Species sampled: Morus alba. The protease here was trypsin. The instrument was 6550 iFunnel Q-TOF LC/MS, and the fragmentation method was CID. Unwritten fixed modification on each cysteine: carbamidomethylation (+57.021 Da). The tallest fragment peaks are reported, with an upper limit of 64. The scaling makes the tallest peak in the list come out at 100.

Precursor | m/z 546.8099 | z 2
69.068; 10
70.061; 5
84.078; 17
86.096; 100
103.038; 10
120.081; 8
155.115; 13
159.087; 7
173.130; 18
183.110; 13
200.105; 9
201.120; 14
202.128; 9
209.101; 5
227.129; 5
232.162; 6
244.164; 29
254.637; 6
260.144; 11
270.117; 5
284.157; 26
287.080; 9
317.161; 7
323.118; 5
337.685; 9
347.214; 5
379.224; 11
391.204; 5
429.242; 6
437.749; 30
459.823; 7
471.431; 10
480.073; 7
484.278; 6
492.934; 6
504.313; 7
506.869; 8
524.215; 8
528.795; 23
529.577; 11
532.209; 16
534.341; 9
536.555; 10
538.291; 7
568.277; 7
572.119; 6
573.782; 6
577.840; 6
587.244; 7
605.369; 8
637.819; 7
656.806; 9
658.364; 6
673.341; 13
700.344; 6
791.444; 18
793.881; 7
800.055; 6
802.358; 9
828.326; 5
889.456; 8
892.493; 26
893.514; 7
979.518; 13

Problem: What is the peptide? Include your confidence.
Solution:
#1 ISTWTFLPK, firm

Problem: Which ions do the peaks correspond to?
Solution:
- 244.164: y2+
- 504.313: y4+
- 605.369: y5+
- 791.444: y6+
- 892.493: y7+
- 979.518: y8+
- 201.120: b2+
- 437.749: y7-H2O++
- 183.110: b2-H2O+
- 284.157: b3-H2O+
- 173.130: a2+
- 538.291: p-NH3++
- 86.096: immonium L/I
- 120.081: immonium F